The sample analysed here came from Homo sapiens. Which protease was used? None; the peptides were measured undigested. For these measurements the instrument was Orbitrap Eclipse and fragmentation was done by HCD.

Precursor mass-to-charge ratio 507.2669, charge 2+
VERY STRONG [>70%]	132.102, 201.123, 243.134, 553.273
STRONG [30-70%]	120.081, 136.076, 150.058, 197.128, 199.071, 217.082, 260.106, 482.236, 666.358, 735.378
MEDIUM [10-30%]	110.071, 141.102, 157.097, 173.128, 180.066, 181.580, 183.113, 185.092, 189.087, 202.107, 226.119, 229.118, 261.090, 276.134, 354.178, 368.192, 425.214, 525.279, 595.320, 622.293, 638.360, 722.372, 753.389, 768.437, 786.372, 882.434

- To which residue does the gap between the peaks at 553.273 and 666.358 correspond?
  The distance between the peaks is 113.085, which fits the residue mass of leucine or isoleucine (L/I), 113.084.

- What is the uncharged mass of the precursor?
  The neutral mass is 1012.519 Da, from (m/z − 1.00728) × 2.

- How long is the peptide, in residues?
  12 residues.

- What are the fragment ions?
  132.102 (y(1)), 354.178 (b(5)), 425.214 (b(6)), 482.236 (b(7)), 553.273 (b(8)), 666.358 (b(9)), 753.389 (b(10)), 882.434 (b(11)), 243.134 (y(2)-H2O), 735.378 (b(10)-H2O), 141.102 (a(2)), 525.279 (a(8)), 638.360 (a(9)), 226.119 (internal-PAG)

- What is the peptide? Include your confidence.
  APAGGAGALSEL (0.99)